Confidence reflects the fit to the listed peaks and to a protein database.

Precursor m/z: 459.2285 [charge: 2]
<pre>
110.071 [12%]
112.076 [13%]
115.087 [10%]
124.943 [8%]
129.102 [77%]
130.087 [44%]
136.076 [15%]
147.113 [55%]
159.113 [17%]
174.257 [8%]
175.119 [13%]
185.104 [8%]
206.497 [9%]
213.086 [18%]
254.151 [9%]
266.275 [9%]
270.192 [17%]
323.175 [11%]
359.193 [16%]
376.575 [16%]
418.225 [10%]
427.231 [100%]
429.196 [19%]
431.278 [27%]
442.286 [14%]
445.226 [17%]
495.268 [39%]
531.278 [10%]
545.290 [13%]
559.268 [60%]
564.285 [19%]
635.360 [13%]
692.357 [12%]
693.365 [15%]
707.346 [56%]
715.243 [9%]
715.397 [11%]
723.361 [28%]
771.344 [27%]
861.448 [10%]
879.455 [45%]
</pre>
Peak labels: {"y1-H2O": 129.10, "y1-NH3": 130.09, "y1": 147.11, "b1": 185.10, "a2": 270.19, "y3": 359.19, "parent-CH4SO^2+": 427.23, "b3": 445.23, "b4-CH4SO": 495.27, "b4": 559.27, "b6-CH4SO": 707.35, "b6": 771.34}
Hits:
1. [+27.9949]-RIM[+15.9949]NPDK, probability 85%
2. other, probability 15%
PTMs: formylation on the N-terminus and oxidation on M3
Monoisotopic mass: 916.4437 Da
Precursor mass error: -1.3 ppm
Protein: D-lactate dehydrogenase [cytochrome] 1, mitochondrial (DLD1, P32891)
Residues: 567-573
Species: Saccharomyces cerevisiae
Precursor neutral mass: 916.442 Da

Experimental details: Sample origin: Saccharomyces cerevisiae. Recorded for this sample: material: mitochondria. Proteolytic enzyme: trypsin. Instrument used: Orbitrap Exploris 480.